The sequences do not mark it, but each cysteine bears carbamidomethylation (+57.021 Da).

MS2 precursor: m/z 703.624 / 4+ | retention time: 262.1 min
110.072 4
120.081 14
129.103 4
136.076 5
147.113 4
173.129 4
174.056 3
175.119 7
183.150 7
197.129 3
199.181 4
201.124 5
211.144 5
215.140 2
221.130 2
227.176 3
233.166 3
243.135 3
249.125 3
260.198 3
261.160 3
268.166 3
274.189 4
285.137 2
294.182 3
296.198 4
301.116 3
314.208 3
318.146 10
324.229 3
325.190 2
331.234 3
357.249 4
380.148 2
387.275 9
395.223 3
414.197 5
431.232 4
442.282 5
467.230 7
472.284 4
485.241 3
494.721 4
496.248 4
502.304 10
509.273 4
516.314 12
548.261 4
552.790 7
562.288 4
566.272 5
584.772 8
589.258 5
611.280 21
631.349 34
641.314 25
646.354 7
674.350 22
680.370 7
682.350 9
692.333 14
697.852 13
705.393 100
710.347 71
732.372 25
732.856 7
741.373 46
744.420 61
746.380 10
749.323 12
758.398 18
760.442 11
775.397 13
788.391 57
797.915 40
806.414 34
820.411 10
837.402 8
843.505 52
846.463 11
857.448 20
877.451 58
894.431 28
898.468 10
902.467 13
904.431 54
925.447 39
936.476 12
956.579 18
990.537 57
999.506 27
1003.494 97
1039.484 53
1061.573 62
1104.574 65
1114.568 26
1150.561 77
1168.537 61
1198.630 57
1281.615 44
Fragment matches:
y1: 175.119
y2: 274.189
y3: 387.275
y4: 502.304
y6: 674.350
y7: 788.391
y8: 925.447
y9: 1039.484
y10: 1168.537
y10^2+: 584.772
y11: 1281.615
y11^2+: 641.314
y12^2+: 697.852
y13^2+: 741.373
y14^2+: 797.915
b6: 611.280
b7: 710.347
b9: 894.431
b10^2+: 496.248
b11: 1104.574
b11^2+: 552.790
y13-H2O^2+: 732.372
y13-NH3^2+: 732.856
b7-H2O: 692.333
a7: 682.350
int(ILS-H2O): 296.198
int(ILS): 314.208
int(PLI): 324.229
imm. H: 110.072
Rank 1: GSVTEHVPSPLILSILENHNGDDIVR
Chance of being right: 99%
Mods: none; Molecular formula: C122H199N35O41; Matched intensity: 38%; Bonds covered: 18 of 25; Protein match: Uncharacterized protein (BN1205_103080, B6KFT9); Position in protein: 326-351; Organism: Toxoplasma gondii; Neutral mass: 2810.467 Da; Residues whose order the peaks leave open: G1-H6, P8-S9, G21-D22
Likely interfering peptide: KTSETDIEVFLVIDGQLAK (3+, m/z 702.72): y1 147.113, y3 331.234, y5 516.314, b8 904.431, y9 956.579, b9 1003.494, b10 1150.561

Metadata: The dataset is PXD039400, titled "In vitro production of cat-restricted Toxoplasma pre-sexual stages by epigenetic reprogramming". Species in the dataset: Homo sapiens and Toxoplasma gondii RH. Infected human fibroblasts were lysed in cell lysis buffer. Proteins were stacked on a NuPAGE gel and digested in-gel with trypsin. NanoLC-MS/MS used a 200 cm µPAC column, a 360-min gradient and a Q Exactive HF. Sample conditions: strain: RH AP2XII-1 mAID / AP2XI-2 mAID; material: infected human foreskin fibroblast cells; genotype: AP2XII-1 and AP2XI-2 conditional double knockdown (auxin-inducible degron); treatment: indole-3-acetic acid (AP2 depletion); time: 48 h; medium: DMEM with 10% fetal bovine serum. Protease used: trypsin. Instrument for these spectra: Q Exactive HF.